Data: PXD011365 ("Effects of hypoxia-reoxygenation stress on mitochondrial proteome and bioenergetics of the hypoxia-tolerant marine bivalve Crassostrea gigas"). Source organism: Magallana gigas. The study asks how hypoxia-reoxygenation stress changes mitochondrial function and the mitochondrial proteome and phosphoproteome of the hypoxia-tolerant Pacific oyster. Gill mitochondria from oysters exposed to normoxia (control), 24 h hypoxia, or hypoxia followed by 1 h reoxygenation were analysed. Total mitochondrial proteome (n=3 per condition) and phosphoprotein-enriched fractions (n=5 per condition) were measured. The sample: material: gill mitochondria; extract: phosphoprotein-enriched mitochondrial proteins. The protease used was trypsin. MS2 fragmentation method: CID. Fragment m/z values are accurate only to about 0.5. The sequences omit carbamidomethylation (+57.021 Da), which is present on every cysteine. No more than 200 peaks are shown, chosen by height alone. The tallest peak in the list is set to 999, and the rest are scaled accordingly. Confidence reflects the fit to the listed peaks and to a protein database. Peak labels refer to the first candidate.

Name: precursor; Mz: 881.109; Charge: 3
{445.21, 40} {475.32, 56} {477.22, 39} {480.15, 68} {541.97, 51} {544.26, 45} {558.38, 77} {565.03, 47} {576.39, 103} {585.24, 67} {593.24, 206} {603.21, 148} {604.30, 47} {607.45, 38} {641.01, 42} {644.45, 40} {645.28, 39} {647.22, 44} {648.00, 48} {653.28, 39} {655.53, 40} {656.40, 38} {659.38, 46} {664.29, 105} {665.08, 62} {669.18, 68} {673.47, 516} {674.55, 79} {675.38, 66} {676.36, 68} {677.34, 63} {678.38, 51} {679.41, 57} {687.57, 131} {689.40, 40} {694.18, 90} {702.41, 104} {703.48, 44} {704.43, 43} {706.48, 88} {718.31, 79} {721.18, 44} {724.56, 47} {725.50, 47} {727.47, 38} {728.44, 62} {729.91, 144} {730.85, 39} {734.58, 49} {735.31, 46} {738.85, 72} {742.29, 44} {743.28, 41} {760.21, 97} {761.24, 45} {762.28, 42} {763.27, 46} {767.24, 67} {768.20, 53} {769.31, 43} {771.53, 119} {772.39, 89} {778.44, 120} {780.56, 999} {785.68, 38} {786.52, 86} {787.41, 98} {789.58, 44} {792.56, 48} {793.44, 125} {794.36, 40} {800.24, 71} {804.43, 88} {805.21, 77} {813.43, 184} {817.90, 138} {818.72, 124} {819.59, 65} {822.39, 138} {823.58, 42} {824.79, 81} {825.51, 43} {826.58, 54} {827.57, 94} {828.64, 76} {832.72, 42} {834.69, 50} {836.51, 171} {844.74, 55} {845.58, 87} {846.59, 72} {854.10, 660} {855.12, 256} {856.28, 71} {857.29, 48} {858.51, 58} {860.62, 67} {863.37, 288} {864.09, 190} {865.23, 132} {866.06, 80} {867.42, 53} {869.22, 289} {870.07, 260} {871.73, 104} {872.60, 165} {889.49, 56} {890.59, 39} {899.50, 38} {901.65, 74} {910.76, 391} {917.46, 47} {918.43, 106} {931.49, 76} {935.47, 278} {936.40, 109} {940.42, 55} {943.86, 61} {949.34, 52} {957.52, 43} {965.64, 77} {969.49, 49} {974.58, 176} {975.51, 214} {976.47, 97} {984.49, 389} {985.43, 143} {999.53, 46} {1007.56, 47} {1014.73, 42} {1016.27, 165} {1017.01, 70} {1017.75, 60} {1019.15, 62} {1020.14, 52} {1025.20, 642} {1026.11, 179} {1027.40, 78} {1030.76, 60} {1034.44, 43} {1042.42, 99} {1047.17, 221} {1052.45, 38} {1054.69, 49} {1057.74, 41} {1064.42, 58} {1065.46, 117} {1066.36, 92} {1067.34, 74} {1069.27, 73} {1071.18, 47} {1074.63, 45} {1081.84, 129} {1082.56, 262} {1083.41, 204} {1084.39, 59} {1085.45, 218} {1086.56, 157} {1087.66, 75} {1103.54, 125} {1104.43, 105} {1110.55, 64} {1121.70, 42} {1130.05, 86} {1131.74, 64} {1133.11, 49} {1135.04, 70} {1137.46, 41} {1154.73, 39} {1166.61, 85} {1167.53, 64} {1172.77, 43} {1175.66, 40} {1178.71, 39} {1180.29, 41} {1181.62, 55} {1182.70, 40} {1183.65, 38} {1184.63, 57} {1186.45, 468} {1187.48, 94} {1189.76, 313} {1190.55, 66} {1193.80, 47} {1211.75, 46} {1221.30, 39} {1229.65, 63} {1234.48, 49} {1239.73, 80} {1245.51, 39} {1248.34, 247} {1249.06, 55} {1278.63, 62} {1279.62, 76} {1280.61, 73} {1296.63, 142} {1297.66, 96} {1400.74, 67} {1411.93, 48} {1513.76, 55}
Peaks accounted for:
y4 475.32
y5 603.21
y6 702.41
y9 975.51
y10 1103.54
y12^2 673.47
y13^2 729.91
y14^2 780.56
y15^2 854.10
y16^2 910.76
y17^2 974.58
y18^2 1025.20
y19^2 1081.84
b4 480.15
b5 593.24
b6 694.18
b7 822.39
b8 935.47
b9 1082.56
b11 1296.63
b22^2 1248.34
b7-H2O 804.43
b8-NH3 918.43
b9-NH3 1065.46
b10-NH3 1166.61
y5 13C 604.30
y6 13C 703.48
b7 13C 823.58
b8 13C 936.40
y9 13C 976.47
b9-NH3 13C 1066.36
b9 13C 1083.41
y10 13C 1104.43
b10-NH3 13C 1167.53
b11 13C 1297.66
Call: SNYDITQLFTINQQTGDVQTNIK
Match confidence: 0.99
Modifications: none
Formula: C114H181N31O41
Bond coverage: 14 of 22
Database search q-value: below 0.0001
Protein match: Cadherin domain-containing protein (A0A8W8LX26)
Protein positions: 870-892
Protein's organism: Magallana gigas
Measured neutral mass: 2640.305 Da